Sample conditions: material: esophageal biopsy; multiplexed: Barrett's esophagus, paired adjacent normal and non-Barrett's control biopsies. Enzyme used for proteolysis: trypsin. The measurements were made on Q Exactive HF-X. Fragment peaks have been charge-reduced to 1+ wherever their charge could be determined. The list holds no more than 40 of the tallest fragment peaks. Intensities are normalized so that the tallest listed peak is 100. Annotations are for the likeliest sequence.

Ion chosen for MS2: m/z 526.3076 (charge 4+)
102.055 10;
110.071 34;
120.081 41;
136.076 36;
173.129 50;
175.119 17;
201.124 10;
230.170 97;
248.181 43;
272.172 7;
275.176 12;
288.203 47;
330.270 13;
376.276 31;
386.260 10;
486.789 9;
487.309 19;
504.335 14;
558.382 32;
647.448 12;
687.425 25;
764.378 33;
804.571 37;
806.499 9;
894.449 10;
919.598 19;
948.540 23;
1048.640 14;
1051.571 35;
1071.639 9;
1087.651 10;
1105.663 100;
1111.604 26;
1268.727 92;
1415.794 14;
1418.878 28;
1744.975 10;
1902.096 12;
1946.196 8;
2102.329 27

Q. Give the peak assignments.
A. immonium E (102.06) | immonium F (120.08) | immonium Y (136.08) | a2 (173.13) | b2 (201.12) | whole tag (230.17) | y1 (376.28) | int K[+229.1629]E (487.31) | b3 (558.38) | b4 (687.43) | y3 (804.57) | y4 (919.60) | y5 (1048.64) | y6-H2O (1087.65) | y6 (1105.66) | y7 (1268.73) | y8 (1415.79) | y10 (1902.10)

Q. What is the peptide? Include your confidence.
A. SLK[+229.1629]EFYGEDAK[+229.1629]K[+229.1629]
Match confidence: 99%
Not ruled out: none in contention

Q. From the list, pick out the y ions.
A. y1, y3, y4, y5, y6, y7, y8 and y10.

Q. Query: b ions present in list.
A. b2, b3 and b4.

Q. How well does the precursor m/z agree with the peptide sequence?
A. Calculated m/z 526.3080 implies an error of -0.7 ppm.